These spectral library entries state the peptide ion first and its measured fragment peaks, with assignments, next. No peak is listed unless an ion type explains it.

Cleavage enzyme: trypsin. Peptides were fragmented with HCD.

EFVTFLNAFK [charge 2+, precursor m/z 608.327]
129.102 (206) <y1-H2O>
173.129 (318) <int VT-CO>
201.124 (492) <int VT>
249.124 (999) <a2>
277.119 (447) <b2>
294.183 (253) <y2>
299.172 (165) <int LNA>
479.258 (257) <y4>
592.350 (215) <y5>
739.419 (410) <y6>
840.461 (687) <y7>
939.529 (293) <y8>
Probability: 0.99

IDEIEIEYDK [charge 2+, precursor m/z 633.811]
136.076 (524) <imm. Y>
147.113 (391) <y1>
201.124 (800) <a2>
215.139 (234) <int EI-CO>
217.081 (97) <int DE-CO>
225.124 (100) <int EI-H2O>
229.119 (999) <b2>
243.133 (229) <int EI>
245.076 (297) <int DE>
262.140 (280) <y2>
354.167 (126) <int EIE-H2O>
358.162 (605) <b3>
372.179 (203) <int EIE>
425.199 (441) <y3>
487.204 (150) <int DEIE>
536.236 (135) <y4-H2O>
554.246 (440) <y4>
667.331 (373) <y5>
778.367 (153) <y6-H2O>
796.375 (634) <y6>
1020.491 (105) <y8-H2O>
1038.499 (460) <y8>
1153.528 (737) <y9>
Probability: 0.99

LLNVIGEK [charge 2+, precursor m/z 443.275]
129.102 (407) <y1-H2O>
130.087 (310) <y1-NH3>
147.113 (430) <y1>
199.181 (999) <a2>
227.176 (205) <b2>
276.155 (124) <y2>
333.179 (208) <y3>
386.724 (81) <y7^2+>
446.263 (249) <y4>
659.370 (548) <y6>
772.448 (318) <y7>
Probability: 0.99

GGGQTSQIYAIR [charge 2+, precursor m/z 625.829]
136.076 (222) <imm. Y>
172.072 (185) <b3>
175.120 (430) <y1>
186.088 (358) <int GQ>
243.109 (108) <int GGQ>
288.204 (130) <y2>
300.131 (174) <b4>
359.241 (262) <y3>
401.178 (72) <b5>
470.200 (91) <b6-H2O>
522.304 (576) <y4>
598.264 (79) <b7-H2O>
635.388 (503) <y5>
763.451 (361) <y6>
850.481 (999) <y7>
951.527 (911) <y8>
Probability: 0.99